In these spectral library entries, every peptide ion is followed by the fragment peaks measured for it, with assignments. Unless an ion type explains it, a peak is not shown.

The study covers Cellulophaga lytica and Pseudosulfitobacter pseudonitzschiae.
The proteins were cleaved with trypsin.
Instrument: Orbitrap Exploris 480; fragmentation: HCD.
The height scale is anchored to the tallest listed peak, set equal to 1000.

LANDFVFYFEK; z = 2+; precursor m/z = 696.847
1) 733.356:1000 (y_5)
2) 157.134:718 (a_2)
3) 832.426:717 (y_6)
4) 1208.564:659 (y_9)
5) 979.501:654 (y_7)
6) 185.129:567 (b_2)
7) 586.289:555 (y_4)
8) 1279.596:434 (y_10)
9) 423.225:395 (y_3)
10) 1094.518:368 (y_8)
11) 120.081:296 (Imm-F)
12) 301.115:230 (internal AND)
13) 230.078:229 (internal ND)
14) 377.146:226 (internal NDF)
15) 147.113:212 (y_1)
16) 136.076:201 (Imm-Y)
17) 129.102:189 (y_1-H2O)
18) 414.202:168 (b_4)
19) 276.157:144 (y_2)
20) 476.215:127 (internal NDFV)
21) 311.137:102 (internal FY)
22) 258.145:94 (y_2-H2O)
23) 283.144:90 (internal FY-CO)
24) 299.172:86 (b_3)
25) 458.206:83 (internal FYF)
26) 130.086:82 (y_1-NH3)
27) 1191.544:78 (y_9-NH3)
28) 202.082:78 (internal ND-CO)
29) 362.174:75 (internal DFV)
30) 396.191:69 (b_4-H2O)
31) 186.088:66 (internal AN)
32) 1262.572:54 (y_10-NH3)
33) 814.418:48 (y_6-H2O)
34) 643.310:46 (b_6-NH3)
Match probability: 99%